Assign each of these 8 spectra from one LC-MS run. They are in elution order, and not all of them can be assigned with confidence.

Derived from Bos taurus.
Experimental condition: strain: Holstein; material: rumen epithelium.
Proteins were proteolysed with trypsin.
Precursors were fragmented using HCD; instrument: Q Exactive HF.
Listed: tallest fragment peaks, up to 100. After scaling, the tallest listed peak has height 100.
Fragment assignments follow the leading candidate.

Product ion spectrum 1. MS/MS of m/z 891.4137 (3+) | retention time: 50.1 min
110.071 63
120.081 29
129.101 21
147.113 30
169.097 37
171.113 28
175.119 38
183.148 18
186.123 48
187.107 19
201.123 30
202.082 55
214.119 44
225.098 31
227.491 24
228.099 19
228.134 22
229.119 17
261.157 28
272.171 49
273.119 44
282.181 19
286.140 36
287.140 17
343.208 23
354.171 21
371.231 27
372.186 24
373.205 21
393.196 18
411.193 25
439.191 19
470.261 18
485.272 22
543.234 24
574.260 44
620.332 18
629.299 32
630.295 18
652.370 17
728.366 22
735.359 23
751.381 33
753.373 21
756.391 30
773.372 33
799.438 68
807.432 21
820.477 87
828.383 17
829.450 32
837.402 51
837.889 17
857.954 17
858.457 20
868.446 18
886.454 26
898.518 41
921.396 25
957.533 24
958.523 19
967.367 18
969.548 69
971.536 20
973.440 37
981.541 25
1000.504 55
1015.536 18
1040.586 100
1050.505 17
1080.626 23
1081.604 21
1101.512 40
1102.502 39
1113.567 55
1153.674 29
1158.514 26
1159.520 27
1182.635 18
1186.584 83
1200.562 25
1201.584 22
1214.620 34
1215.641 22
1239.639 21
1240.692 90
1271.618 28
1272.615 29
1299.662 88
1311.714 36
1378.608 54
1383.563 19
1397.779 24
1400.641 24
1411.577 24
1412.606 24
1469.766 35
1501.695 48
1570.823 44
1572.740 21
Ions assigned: 175.119 y1 | 629.299 y5 | 728.366 y6 | 973.440 y8 | 1101.512 y9 | 1200.562 y10 | 1271.618 y11 | 225.098 b2 | 411.193 b4 | 574.260 b5 | 1158.514 b10 | 1400.641 b12 | 287.140 y2-NH3 | 393.196 b4-H2O | 110.071 immonium H | 1159.520 b10 isotope | 1272.615 y11 isotope
Assignment: HSSVYPTQEELEAVQNMVSHTER isolated at M+1, 0.85
Monoisotopic mass: 2670.2344 Da; Share of listed intensity explained: 16%; Organism: Bos taurus; Precursor neutral mass: 2671.219 Da (M+1 peak)

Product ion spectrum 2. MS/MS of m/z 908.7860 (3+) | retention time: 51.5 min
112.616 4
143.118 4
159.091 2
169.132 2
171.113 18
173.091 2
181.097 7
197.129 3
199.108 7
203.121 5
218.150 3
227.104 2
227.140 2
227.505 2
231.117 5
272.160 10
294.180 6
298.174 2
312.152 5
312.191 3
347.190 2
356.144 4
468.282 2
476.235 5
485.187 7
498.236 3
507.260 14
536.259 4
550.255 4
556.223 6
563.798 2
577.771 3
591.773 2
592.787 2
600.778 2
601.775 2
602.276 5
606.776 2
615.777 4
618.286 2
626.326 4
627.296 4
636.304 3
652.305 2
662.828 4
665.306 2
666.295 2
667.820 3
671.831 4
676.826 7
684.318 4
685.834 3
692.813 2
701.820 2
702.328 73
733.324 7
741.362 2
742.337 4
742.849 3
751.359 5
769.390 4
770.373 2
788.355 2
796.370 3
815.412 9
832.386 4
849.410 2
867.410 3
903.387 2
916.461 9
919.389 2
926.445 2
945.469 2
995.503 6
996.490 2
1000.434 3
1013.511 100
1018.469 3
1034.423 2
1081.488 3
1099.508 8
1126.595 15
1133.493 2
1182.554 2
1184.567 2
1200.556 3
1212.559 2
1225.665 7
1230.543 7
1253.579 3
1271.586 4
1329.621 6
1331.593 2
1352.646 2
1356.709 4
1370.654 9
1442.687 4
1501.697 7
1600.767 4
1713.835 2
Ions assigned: 218.150 y2 | 347.190 y3 | 476.235 y4 | 702.328 y6 | 815.412 y7 | 916.461 y8 | 1013.511 y9 | 507.260 y9²⁺ | 1126.595 y10 | 563.798 y10²⁺ | 1225.665 y11 | 171.113 b2 | 272.160 b3 | 468.282 b5 | 769.390 b7 | 1253.579 b12 | 627.296 b12²⁺ | 1352.646 b13 | 676.826 b13²⁺ | 684.318 y6-H2O | 995.503 y9-H2O | 996.490 y9-NH3 | 1713.835 y16-NH3 | 618.286 b12-H2O²⁺ | 667.820 b13-H2O²⁺ | 143.118 a2 | 169.132 int PV-CO | 173.091 int AT | 181.097 int TP-H2O | 197.129 int PV | 199.108 int TP | 227.104 int PE | 294.180 int LPT-H2O | 298.174 int TPV | 312.152 int PVD | 312.191 int LPT | 356.144 int PEE | 485.187 int PEEE | 498.236 int PVDW | 556.223 int PEEEA | 626.326 int PVDWK | 159.091 immonium W
Assignment: VATPVDWKN[-17.0265]GDSVM[+15.9949]VLPTIPEEEAK, 0.60
Precursor neutral mass: 2723.336 Da

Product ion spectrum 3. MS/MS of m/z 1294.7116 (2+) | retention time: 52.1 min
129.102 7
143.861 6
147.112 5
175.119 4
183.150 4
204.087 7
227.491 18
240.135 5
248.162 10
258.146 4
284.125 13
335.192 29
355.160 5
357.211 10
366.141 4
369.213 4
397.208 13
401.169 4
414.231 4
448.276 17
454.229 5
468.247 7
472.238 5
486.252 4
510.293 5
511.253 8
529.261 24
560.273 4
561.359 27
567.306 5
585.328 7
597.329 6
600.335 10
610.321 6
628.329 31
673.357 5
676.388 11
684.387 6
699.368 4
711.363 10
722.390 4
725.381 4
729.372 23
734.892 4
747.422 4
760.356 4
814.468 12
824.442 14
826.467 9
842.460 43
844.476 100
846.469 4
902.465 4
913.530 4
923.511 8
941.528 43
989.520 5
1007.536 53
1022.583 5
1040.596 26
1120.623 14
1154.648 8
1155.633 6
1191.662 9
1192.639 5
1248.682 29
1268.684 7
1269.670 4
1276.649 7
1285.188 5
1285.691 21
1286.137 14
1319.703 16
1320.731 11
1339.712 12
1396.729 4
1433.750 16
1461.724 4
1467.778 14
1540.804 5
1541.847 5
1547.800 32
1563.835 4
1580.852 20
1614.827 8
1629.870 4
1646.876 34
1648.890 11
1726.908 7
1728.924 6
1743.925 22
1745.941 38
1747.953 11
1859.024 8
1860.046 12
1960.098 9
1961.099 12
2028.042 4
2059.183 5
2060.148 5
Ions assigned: 147.112 y1 | 248.162 y2 | 335.192 y3 | 448.276 y4 | 561.359 y5 | 676.388 y6 | 747.422 y7 | 844.476 y8 | 1007.536 y9 | 1120.623 y10 | 1191.662 y11 | 1248.682 y12 | 1319.703 y13 | 1433.750 y14 | 1547.800 y15 | 1646.876 y16 | 1745.941 y17 | 1859.024 y18 | 258.146 b2 | 357.211 b3 | 414.231 b4 | 529.261 b5 | 628.329 b6 | 729.372 b7 | 842.460 b8 | 941.528 b9 | 1040.596 b10 | 1154.648 b11 | 1268.684 b12 | 1339.712 b13 | 1396.729 b14 | 1467.778 b15 | 1580.852 b16 | 1743.925 b17 | 129.102 y1-H2O | 826.467 y8-H2O | 989.520 y9-H2O | 1728.924 y17-NH3 | 240.135 b2-H2O | 397.208 b4-NH3 | 511.253 b5-H2O | 610.321 b6-H2O | 711.363 b7-H2O | 824.442 b8-H2O | 923.511 b9-H2O | 1022.583 b10-H2O | 725.381 b15-H2O²⁺ | 1563.835 b16-NH3 | 1726.908 b17-NH3 | 600.335 a6 | 814.468 a8 | 913.530 a9 | 1285.188 precursor-H2O²⁺ | 1285.691 precursor-NH3²⁺ | 284.125 int PAD | 510.293 int PADLL
Assignment: KEVGDVTIVVNNAGAIYPADLLSTK isolated at M+1, 0.99
Monoisotopic mass: 2586.3905 Da; Share of listed intensity explained: 77%; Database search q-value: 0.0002; Organism: Bos taurus; Precursor neutral mass: 2587.409 Da (M+1 peak)

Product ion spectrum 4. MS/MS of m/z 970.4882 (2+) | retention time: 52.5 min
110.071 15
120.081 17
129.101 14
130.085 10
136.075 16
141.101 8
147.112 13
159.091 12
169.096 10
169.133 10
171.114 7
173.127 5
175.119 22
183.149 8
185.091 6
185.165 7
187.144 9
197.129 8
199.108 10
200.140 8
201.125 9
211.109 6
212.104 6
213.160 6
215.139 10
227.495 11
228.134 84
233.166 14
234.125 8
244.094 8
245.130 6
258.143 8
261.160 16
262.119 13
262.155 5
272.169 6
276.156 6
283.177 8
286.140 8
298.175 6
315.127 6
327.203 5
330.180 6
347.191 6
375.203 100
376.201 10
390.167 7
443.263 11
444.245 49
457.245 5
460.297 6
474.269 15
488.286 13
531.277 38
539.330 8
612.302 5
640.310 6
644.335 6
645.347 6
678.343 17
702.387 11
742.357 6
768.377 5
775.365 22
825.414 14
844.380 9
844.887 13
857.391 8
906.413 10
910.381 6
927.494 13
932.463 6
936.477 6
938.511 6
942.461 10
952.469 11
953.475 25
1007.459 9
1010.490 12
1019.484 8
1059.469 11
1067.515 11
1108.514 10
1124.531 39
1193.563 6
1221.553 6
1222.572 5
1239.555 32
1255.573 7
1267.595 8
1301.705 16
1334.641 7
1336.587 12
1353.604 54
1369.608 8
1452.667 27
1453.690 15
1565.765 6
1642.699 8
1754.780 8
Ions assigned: 147.112 y1 | 276.156 y2 | 347.191 y3 | 444.245 y4 | 531.277 y5 | 678.343 y6 | 825.414 y7 | 953.475 y8 | 1010.490 y9 | 1067.515 y10 | 1124.531 y11 | 1239.555 y12 | 1353.604 y13 | 1452.667 y14 | 1565.765 y15 | 228.134 b2 | 375.203 b3 | 488.286 b4 | 129.101 y1-H2O | 130.085 y1-NH3 | 258.143 y2-H2O | 1221.553 y12-H2O | 1336.587 y13-NH3 | 211.109 b2-NH3 | 200.140 a2 | 141.101 int PA-CO | 169.096 int PA | 185.091 int SP | 185.165 int LV-CO | 213.160 int LV | 233.166 int FL-CO | 234.125 int NF-CO | 261.160 int FL | 262.119 int NF | 327.203 int LVN | 474.269 int NFLV | 120.081 immonium F
Assignment: INFLVNN[+0.9840]GGGQFFSPAEK, 0.95
Monoisotopic mass: 1938.9476 Da; Share of listed intensity explained: 57%; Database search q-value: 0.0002; Organism: Bos taurus; Precursor neutral mass: 1938.962 Da

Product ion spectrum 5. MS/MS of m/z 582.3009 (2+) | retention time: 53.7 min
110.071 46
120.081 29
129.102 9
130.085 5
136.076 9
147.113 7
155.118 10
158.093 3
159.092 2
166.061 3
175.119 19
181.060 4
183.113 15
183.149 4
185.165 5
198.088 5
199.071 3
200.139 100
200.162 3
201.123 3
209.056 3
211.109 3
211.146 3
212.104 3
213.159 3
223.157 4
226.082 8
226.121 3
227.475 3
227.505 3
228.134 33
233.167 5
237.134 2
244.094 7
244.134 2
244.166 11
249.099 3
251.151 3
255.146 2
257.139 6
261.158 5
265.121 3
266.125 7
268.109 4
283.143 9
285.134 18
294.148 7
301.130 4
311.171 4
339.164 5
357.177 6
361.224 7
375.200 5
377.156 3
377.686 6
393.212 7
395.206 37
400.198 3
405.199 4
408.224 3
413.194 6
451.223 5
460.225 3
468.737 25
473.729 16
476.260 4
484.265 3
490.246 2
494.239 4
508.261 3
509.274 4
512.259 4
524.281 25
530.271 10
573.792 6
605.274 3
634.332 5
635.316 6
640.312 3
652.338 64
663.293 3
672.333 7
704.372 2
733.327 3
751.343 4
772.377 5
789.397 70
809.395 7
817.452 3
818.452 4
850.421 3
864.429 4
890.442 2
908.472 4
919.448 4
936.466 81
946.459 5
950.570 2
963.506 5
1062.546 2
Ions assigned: 175.119 y1 | 361.224 y3 | 524.281 y4 | 652.338 y5 | 789.397 y6 | 395.206 y6²⁺ | 936.466 y7 | 468.737 y7²⁺ | 228.134 b2 | 375.200 b3 | 512.259 b4 | 640.312 b5 | 158.093 y1-NH3 | 634.332 y5-H2O | 635.316 y5-NH3 | 772.377 y6-NH3 | 919.448 y7-NH3 | 460.225 y7-NH3²⁺ | 211.109 b2-NH3 | 200.139 a2 | 484.265 a4 | 573.792 precursor-NH3²⁺ | 257.139 int FH-CO | 261.158 int IF | 266.125 int HQ | 285.134 int FH | 413.194 int FHQ | 110.071 immonium H | 120.081 immonium F | 136.076 immonium Y
Assignment: NIFHQYSVR, 0.99
Monoisotopic mass: 1162.5883 Da; Share of listed intensity explained: 66%; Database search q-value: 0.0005; Precursor neutral mass: 1162.587 Da

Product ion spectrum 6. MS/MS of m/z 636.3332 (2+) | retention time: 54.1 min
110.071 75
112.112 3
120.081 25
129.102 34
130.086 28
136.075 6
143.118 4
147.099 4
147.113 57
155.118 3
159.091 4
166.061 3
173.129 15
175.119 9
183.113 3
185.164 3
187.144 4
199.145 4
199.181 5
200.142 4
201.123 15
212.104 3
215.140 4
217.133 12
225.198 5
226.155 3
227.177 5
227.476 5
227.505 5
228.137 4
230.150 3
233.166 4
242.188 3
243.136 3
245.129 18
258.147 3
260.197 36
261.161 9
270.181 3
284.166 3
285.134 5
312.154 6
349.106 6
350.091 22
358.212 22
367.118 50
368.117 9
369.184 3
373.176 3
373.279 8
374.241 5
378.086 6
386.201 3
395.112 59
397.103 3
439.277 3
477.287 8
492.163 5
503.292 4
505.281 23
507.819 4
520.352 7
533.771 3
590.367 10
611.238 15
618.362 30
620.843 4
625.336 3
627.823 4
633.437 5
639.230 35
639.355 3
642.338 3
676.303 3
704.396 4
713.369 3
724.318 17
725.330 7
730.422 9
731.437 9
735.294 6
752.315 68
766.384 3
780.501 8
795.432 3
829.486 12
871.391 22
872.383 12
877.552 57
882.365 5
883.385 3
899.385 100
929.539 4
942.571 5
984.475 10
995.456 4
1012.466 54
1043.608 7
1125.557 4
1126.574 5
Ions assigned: 147.113 y1 | 260.197 y2 | 373.279 y3 | 520.352 y4 | 633.437 y5 | 780.501 y6 | 877.552 y7 | 439.277 y7²⁺ | 507.819 y8²⁺ | 395.112 b3 | 492.163 b4 | 639.230 b5 | 752.315 b6 | 899.385 b7 | 1012.466 b8 | 1125.557 b9 | 129.102 y1-H2O | 130.086 y1-NH3 | 367.118 a3 | 611.238 a5 | 724.318 a6 | 871.391 a7 | 984.475 a8 | 627.823 precursor-NH3²⁺ | 199.181 int LI-CO | 217.133 int PF-CO | 227.177 int LI | 233.166 int FL-CO | 245.129 int PF | 261.161 int FL | 358.212 int PFL | 374.241 int LFL | 505.281 int PFLF | 618.362 int PFLFL | 110.071 immonium H | 120.081 immonium F
Assignment: C[+57.0215]D[-18.0106]HPFLFLIK, 0.90
Monoisotopic mass: 1270.6532 Da; Share of listed intensity explained: 73%; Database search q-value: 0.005; Precursor neutral mass: 1270.652 Da

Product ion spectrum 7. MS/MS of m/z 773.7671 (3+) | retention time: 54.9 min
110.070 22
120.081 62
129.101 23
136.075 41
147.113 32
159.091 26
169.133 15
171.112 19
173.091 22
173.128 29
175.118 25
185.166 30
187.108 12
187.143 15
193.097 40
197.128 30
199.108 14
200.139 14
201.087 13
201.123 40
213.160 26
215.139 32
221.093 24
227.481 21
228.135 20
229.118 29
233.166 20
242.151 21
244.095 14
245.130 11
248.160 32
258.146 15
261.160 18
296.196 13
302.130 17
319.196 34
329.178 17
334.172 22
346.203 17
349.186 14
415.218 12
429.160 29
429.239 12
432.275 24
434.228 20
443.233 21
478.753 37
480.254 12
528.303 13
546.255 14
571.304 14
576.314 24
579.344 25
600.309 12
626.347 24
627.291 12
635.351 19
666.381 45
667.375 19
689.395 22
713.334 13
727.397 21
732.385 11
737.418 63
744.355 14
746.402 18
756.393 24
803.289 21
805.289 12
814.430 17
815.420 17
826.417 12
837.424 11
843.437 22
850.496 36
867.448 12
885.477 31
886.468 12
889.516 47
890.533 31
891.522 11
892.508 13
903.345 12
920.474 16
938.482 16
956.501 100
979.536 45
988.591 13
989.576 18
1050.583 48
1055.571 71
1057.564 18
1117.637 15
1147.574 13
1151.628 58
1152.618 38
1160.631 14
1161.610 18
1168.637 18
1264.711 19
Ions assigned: 147.113 y1 | 248.160 y2 | 319.196 y3 | 432.275 y4 | 579.344 y5 | 666.381 y6 | 737.418 y7 | 850.496 y8 | 979.536 y9 | 1050.583 y10 | 1151.628 y11 | 576.314 y11²⁺ | 1264.711 y12 | 213.160 b2 | 571.304 b5 | 727.397 b7 | 814.430 b8 | 885.477 b9 | 443.233 b9²⁺ | 956.501 b10 | 478.753 b10²⁺ | 1055.571 b11 | 1168.637 b12 | 635.351 b13²⁺ | 129.101 y1-H2O | 867.448 b9-H2O | 434.228 b9-H2O²⁺ | 938.482 b10-H2O | 626.347 b13-H2O²⁺ | 185.166 a2 | 171.112 int AV | 173.091 int TA | 187.108 int VS | 187.143 int IT-CO | 197.128 int IT-H2O | 201.087 int AE | 201.123 int LD-CO | 215.139 int IT | 229.118 int LD | 233.166 int FL-CO | 242.151 int AAV | 258.146 int VSA | 261.160 int FL | 415.218 int ITAE | 120.081 immonium F
Assignment: VLDKDGVSAAVITAELASFLATK, 0.99
Monoisotopic mass: 2318.2733 Da; Share of listed intensity explained: 57%; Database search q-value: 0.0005; Organism: Bos taurus; Precursor neutral mass: 2318.279 Da

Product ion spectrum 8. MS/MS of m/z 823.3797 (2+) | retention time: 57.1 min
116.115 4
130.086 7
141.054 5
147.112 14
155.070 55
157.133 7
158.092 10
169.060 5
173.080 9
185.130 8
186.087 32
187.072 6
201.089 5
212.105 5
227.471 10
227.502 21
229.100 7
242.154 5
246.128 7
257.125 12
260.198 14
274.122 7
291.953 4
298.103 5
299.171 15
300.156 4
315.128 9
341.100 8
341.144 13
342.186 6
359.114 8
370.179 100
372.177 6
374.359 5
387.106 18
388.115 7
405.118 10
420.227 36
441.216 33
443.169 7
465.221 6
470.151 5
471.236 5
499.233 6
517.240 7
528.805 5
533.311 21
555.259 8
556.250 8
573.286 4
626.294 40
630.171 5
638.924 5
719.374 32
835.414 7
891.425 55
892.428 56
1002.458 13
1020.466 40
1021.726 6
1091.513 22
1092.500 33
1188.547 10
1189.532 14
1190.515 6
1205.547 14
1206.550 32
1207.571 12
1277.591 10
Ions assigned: 147.112 y1 | 260.198 y2 | 420.227 y3 | 533.311 y4 | 719.374 y6 | 891.425 y8 | 1020.466 y9 | 1205.547 y11 | 370.179 b3 | 441.216 b4 | 555.259 b5 | 626.294 b6 | 130.086 y1-NH3 | 1002.458 y9-H2O | 229.100 a2 | 342.186 a3 | 157.133 int LA-CO | 158.092 int AN-CO | 169.060 int EG-H2O | 185.130 int LA | 186.087 int AN | 187.072 int EG | 246.128 int LC[+57.0215]-CO | 257.125 int ANA | 274.122 int LC[+57.0215] | 299.171 int LAN | 300.156 int GEL | 315.128 int NAE | 892.428 y8 isotope
Assignment: C[+39.9949]LLANAEGDGELC[+57.0215]IK, 0.70
Precursor neutral mass: 1644.745 Da